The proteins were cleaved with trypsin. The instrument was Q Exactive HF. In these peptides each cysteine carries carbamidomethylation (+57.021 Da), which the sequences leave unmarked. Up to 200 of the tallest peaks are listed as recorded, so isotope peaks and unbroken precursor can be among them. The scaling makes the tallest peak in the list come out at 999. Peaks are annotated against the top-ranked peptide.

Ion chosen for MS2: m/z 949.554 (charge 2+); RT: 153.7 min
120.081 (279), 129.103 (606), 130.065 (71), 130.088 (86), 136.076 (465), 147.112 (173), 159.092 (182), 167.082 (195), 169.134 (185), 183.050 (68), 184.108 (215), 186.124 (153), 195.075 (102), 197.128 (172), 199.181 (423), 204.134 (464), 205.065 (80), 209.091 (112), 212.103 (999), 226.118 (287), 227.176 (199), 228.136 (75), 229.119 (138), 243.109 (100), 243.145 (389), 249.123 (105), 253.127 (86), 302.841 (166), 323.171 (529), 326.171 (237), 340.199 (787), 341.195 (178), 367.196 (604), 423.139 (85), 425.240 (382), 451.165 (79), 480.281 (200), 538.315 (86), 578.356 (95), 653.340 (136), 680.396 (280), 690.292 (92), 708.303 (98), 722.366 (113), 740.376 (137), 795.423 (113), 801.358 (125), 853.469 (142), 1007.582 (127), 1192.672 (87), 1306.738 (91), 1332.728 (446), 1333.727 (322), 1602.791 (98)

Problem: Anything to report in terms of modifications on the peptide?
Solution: No.

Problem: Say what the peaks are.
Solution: y1+ = 147.112 | y2+ = 204.134 | y3+ = 367.196 | y4+ = 480.281 | y6+ = 680.396 | y7+ = 795.423 | y9+ = 1007.582 | y12+ = 1332.728 | b2+ = 227.176 | y1-H2O+ = 129.103 | y1-NH3+ = 130.088 | y2-H2O+ = 186.124 | a2+ = 199.181 | int(PVE) = 326.171 | int(PNK) = 340.199 | int(PVEV) = 425.240 | Y immonium = 136.076 | y12+ iso1 = 1333.727

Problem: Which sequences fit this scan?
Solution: LLPNKPVEVIDSLLYGK
Match confidence: firm, 99%